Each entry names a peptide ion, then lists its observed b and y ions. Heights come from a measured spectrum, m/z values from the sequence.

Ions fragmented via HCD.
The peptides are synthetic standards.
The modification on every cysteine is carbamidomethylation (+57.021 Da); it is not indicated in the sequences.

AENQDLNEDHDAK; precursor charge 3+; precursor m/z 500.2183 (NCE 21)
147.113	1	y1
201.087	29	b2
218.150	9	y2
235.622	1	y4++
293.135	1	y5++
315.130	2	b3
333.177	1	y3
357.656	1	y6++
414.678	3	y7++
443.188	1	b4
470.236	1	y4
471.220	6	y8++
528.733	9	y9++
558.215	2	b5
585.263	2	y5
592.763	9	y10++
649.784	100	y11++
671.299	1	b6
676.771	1	b12++
714.305	11	y6
785.342	1	b7
828.348	2	y7
941.432	1	y8
1056.459	2	y9

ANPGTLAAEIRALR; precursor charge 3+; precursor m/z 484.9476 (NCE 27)
175.119	2	y1
186.087	13	b2
283.140	1	b3
288.203	1	y2
314.716	7	y5++
340.162	1	b4
359.240	1	y3
379.238	1	y6++
414.756	3	y7++
450.275	12	y8++
506.817	11	y9++
554.293	1	b6
557.341	14	y10++
585.851	29	y11++
628.425	1	y5
634.378	100	y12++
691.399	1	y13++
828.505	1	y7
899.542	1	y8

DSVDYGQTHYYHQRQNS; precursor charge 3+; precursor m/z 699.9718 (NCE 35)
106.050	2	y1
203.066	78	b2
220.093	2	y2
302.135	16	b3
348.151	3	y3
385.189	5	y6++
417.162	22	b4
466.720	1	y7++
504.252	25	y4
548.252	5	y8++
580.225	1	b5
616.781	40	y9++
632.311	41	y5
667.305	31	y10++
731.335	7	y11++
733.802	3	b12++
759.845	87	y12++
769.370	57	y6
841.377	79	y13++
866.353	3	b8
898.890	100	y14++
932.433	53	y7
939.911	5	b15++
948.425	15	y15++
996.933	2	b16++
1095.497	43	y8
1232.556	15	y9
1333.603	5	y10

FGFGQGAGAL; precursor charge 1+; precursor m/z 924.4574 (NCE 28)
132.102	2	y1
203.139	5	y2
205.097	33	b2
260.160	6	y3
331.198	4	y4
352.166	31	b3
388.219	28	y5
409.187	33	b4
516.278	34	y6
537.246	100	b5
573.299	44	y7
594.267	25	b6
665.304	55	b7
720.367	30	y8
722.326	26	b8
777.389	10	y9
793.363	63	b9

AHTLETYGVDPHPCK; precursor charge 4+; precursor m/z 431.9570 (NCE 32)
147.113	9	y1
209.103	35	b2
271.131	16	y4++
307.143	16	y2
310.151	33	b3
319.658	62	y5++
377.171	3	y6++
404.196	100	y3
423.235	13	b4
455.216	19	y8++
506.242	6	y13+++
536.748	4	y9++
541.255	10	y4
552.278	19	b5
638.308	47	y5
653.325	11	b6
753.335	11	y6
873.410	3	b8
909.425	8	y8

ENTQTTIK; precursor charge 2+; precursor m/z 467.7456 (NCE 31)
147.113	100	y1
260.197	19	y2
361.245	39	y3
462.292	61	y4
590.351	31	y5
691.398	55	y6